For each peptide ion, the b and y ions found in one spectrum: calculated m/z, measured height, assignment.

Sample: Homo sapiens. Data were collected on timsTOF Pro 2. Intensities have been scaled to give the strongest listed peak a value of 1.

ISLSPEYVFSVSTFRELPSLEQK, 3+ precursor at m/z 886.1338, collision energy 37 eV
275.171 : 0.479 (y2)
314.207 : 0.521 (b3)
401.239 : 0.431 (b4)
550.309 : 0.507 (y9^2)
627.335 : 0.243 (b6)
701.383 : 0.750 (y6)
717.883 : 0.653 (y12^2)
767.417 : 0.361 (y13^2)
884.467 : 0.312 (y15^2)
934.002 : 0.618 (y16^2)
943.509 : 0.181 (y8)
1015.533 : 0.438 (y17^2)
1070.552 : 0.076 (b19^2)
1080.055 : 0.500 (y18^2)
1128.581 : 1.000 (y19^2)
1172.097 : 0.361 (y20^2)
1228.639 : 0.444 (y21^2)
1272.155 : 0.278 (y22^2)

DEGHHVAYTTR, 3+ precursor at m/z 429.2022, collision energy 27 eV
245.077 : 0.041 (b2)
276.167 : 0.009 (y2)
302.098 : 0.018 (b3)
338.146 : 0.067 (b6^2)
355.695 : 0.068 (y6^2)
373.664 : 0.056 (b7^2)
377.214 : 0.301 (y3)
424.225 : 0.236 (y7^2)
439.157 : 0.226 (b4)
492.754 : 0.074 (y8^2)
521.265 : 0.104 (y9^2)
540.278 : 0.666 (y4)
576.216 : 0.238 (b5)
585.786 : 0.086 (y10^2)
611.315 : 1.000 (y5)
675.284 : 0.058 (b6)
710.383 : 0.711 (y6)
746.322 : 0.052 (b7)
847.442 : 0.331 (y7)

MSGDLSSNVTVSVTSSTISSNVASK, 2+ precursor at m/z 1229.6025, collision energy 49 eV
305.182 : 0.477 (y3)
504.212 : 0.807 (b5)
518.293 : 0.734 (y5)
591.244 : 1.000 (b6)
605.325 : 0.651 (y6)
692.357 : 0.358 (y7)
792.319 : 0.725 (b8)
805.441 : 0.183 (y8)
891.388 : 0.422 (b9)
906.489 : 0.431 (y9)
992.435 : 0.395 (b10)
1091.504 : 0.459 (b11)
1181.601 : 0.569 (y12)
1277.604 : 0.092 (b13)
1280.669 : 0.523 (y13)
1367.701 : 0.550 (y14)
1466.770 : 0.128 (y15)
1567.817 : 0.422 (y16)

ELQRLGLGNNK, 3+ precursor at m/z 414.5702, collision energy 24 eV
261.156 : 0.423 (y2)
375.199 : 0.376 (y3)
432.220 : 0.376 (y4)
436.259 : 0.423 (y8^2)
500.288 : 0.564 (y9^2)
527.294 : 0.141 (b4)
545.304 : 0.289 (y5)
556.830 : 1.000 (y10^2)
602.326 : 0.691 (y6)
697.399 : 0.195 (b6)
715.410 : 0.322 (y7)
810.483 : 0.510 (b7)
981.548 : 0.322 (b9)

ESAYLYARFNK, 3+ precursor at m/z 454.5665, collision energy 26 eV
288.119 : 0.092 (b3)
399.716 : 0.938 (y6^2)
408.224 : 0.377 (y3)
456.259 : 0.600 (y7^2)
537.790 : 0.938 (y8^2)
564.325 : 0.715 (y4)
573.309 : 0.485 (y9^2)
616.825 : 0.485 (y10^2)
635.362 : 0.831 (y5)
798.367 : 0.362 (b7)
798.426 : 1.000 (y6)
911.510 : 0.723 (y7)
954.468 : 0.085 (b8)
1074.573 : 0.231 (y8)

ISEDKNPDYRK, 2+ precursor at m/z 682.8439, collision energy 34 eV
445.193 : 0.541 (b4)
466.277 : 0.541 (y3)
573.288 : 0.487 (b5)
581.304 : 0.406 (y4)
678.357 : 0.685 (y5)
687.331 : 0.567 (b6)
792.400 : 0.549 (y6)
899.411 : 1.000 (b8)
920.495 : 0.541 (y7)
1035.522 : 0.496 (y8)
1218.575 : 0.604 (b10)

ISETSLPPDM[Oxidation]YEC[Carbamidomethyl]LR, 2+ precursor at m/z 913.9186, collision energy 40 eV
448.234 : 0.760 (y3)
518.246 : 0.650 (b5)
631.330 : 1.000 (b6)
740.340 : 0.590 (y5)
887.375 : 0.570 (y6)
1099.455 : 0.130 (y8)
1196.507 : 0.530 (y9)